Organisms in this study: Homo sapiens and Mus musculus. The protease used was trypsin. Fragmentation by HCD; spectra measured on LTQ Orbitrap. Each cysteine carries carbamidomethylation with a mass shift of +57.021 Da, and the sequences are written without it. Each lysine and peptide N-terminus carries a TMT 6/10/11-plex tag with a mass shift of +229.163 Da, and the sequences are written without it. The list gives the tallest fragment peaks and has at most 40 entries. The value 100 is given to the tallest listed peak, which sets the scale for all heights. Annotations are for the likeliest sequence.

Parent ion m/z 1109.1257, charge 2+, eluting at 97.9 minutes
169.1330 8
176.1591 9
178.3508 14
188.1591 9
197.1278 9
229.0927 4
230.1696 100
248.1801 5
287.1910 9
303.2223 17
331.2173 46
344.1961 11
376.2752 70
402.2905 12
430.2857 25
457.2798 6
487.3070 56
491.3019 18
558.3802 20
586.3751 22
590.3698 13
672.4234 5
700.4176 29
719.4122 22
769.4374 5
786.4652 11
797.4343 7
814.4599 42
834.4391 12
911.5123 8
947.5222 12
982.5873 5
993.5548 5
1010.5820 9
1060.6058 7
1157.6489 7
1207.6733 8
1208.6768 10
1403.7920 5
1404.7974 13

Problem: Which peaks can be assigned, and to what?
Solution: 376.2752 y1 | 491.3019 y2 | 590.3698 y3 | 719.4122 y4 | 834.4391 y5 | 947.5222 y6 | 1060.6058 y7 | 1207.6733 y8 | 1403.7920 y10 | 331.2173 b1 | 430.2857 b2 | 487.3070 b3 | 586.3751 b4 | 700.4176 b5 | 814.4599 b6 | 911.5123 b7 | 1010.5820 b8 | 1157.6489 b9 | 797.4343 b6-NH3 | 993.5548 b8-NH3 | 303.2223 a1 | 402.2905 a2 | 558.3802 a4 | 672.4234 a5 | 786.4652 a6 | 982.5873 a8 | 169.1330 int PV-CO | 197.1278 int PV | 229.0927 int NN | 344.1961 int PVF | 457.2798 int PVFL | 230.1696 cleaved tag | 1208.6768 y8 isotope

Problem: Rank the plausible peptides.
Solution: TVGVNNPVFLLDEVDK
How sure: 99%

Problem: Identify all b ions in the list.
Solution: b1, b2, b3, b4, b5, b6, b7, b8 and b9.

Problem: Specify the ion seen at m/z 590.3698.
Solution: The peak at m/z 590.3698 comes from y3, that is, the last 3 residues (VDK), charge 1+.

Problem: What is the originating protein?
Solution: Lon protease homolog 2, peroxisomal (LONP2, Q86WA8, Homo sapiens), residues 431 to 446 (other genes whose proteins hold it: 1).